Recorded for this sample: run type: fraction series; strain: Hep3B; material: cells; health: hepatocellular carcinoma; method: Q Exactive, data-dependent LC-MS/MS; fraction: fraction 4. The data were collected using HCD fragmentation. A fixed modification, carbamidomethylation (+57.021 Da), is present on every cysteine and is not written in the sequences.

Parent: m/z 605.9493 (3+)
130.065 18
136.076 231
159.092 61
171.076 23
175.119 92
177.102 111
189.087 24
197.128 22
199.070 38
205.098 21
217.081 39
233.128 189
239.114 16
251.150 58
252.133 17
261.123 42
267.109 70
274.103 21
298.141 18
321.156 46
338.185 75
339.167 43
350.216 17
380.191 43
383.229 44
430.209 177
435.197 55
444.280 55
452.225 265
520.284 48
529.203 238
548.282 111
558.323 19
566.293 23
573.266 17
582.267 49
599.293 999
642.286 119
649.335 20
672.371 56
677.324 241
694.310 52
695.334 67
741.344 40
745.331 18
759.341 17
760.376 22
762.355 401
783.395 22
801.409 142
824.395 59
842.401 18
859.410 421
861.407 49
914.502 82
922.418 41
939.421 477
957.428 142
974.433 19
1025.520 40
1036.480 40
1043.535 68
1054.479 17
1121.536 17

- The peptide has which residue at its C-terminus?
  R, arginine.

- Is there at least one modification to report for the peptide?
  No reportable modification.

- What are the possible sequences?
  ESVIHEFDPYFNYR
Confidence in the match: 99%
Also possible: -

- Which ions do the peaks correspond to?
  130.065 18 ?
136.076 231 Y immonium
159.092 61 ?
171.076 23 ?
175.119 92 y_1
177.102 111 ?
189.087 24 a_2
197.128 22 ?
199.070 38 b_2-18
205.098 21 ?
217.081 39 b_2
233.128 189 int PY-28
239.114 16 int HE-28
251.150 58 int IH
252.133 17 ?
261.123 42 int PY
267.109 70 int HE
274.103 21 ?
298.141 18 b_3-18
321.156 46 y_2-17
338.185 75 y_2
339.167 43 b_6-18^2
350.216 17 int VIH
380.191 43 int IHE
383.229 44 ?
430.209 177 y_6^2
435.197 55 y_3-17
444.280 55 ?
452.225 265 y_3
520.284 48 ?
529.203 238 int HEFD
548.282 111 b_5-18
558.323 19 ?
566.293 23 b_5
573.266 17 ?
582.267 49 y_4-17
599.293 999 y_4
642.286 119 ?
649.335 20 ?
672.371 56 ?
677.324 241 b_6-18
694.310 52 y_10^2
695.334 67 b_6
741.344 40 ?
745.331 18 y_5-17
759.341 17 ?
760.376 22 ?
762.355 401 y_5
783.395 22 ?
801.409 142 ?
824.395 59 b_7-18
842.401 18 b_7
859.410 421 y_6
861.407 49 ?
914.502 82 ?
922.418 41 ?
939.421 477 b_8-18
957.428 142 b_8
974.433 19 y_7
1025.520 40 ?
1036.480 40 b_9-18
1043.535 68 ?
1054.479 17 b_9
1121.536 17 ?

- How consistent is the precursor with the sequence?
  The calculated m/z equals 605.9494; accordingly, the error equals -0.2 ppm.

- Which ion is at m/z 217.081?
  m/z 217.081 = b_2; the first 2 residues (ES), charge 1+.